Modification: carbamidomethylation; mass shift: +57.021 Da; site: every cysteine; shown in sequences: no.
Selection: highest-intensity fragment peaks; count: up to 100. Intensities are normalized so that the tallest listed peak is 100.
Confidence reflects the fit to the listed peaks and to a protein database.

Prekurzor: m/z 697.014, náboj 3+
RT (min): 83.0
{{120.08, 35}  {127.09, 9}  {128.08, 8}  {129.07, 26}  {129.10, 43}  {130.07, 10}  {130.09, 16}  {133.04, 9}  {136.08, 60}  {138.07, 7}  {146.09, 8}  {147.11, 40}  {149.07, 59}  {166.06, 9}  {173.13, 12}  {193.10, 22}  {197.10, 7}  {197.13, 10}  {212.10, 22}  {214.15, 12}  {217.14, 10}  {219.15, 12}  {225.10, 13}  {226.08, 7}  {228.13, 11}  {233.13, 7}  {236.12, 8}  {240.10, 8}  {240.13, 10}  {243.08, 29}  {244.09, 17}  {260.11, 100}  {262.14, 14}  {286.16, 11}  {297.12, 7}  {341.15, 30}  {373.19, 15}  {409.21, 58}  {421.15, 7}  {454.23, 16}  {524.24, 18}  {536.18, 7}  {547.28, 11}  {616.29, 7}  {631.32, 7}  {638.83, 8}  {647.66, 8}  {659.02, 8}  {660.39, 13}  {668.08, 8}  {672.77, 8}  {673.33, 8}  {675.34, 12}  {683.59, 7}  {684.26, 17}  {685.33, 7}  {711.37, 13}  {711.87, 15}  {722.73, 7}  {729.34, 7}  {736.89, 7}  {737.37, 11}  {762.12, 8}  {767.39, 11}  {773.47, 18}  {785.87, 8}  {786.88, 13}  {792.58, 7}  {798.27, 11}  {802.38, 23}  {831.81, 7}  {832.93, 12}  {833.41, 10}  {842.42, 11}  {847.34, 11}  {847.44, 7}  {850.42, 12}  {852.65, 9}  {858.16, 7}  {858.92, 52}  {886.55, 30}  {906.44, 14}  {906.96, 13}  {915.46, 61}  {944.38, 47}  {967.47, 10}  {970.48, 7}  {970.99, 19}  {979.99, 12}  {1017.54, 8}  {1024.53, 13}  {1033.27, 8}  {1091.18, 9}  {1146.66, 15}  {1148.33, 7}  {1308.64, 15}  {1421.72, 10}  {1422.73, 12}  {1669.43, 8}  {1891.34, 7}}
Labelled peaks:
- immonium F, 120.08
- y1-H2O, 129.10
- y1-NH3, 130.09
- immonium C(cam), 133.04
- immonium Y, 136.08
- y1, 147.11
- b2-NH3, 243.08
- b2, 260.11
- y2, 262.14
- b3, 373.19
- y3, 409.21
- internal PYC, 421.15
- y4, 524.24
- internal PYCN[Deamidated], 536.18
- y5, 684.26
- internal PYCN[Deamidated]FD, 798.27
- y12²⁺, 802.38
- y13-NH3²⁺, 850.42
- y13²⁺, 858.92
- y14-NH3²⁺, 906.96
- y14²⁺, 915.46
- y7, 944.38
- y15-NH3²⁺, 970.99
ID: MQILVERFKPYCN[Deamidated]FDK
Estimated confidence: 99%
Mods: deamidation on N13; Elemental formula: C95H145N23O26S2; Calculated monoisotopic mass: 2088.0173 Da; Matched intensity: 44%; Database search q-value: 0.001; Order not fixed by the main ion series: M1-Q2, V5-K9, P10-Y11

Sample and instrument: Proteins were cut into peptides with trypsin. Measured on Orbitrap Exploris 480 (HCD).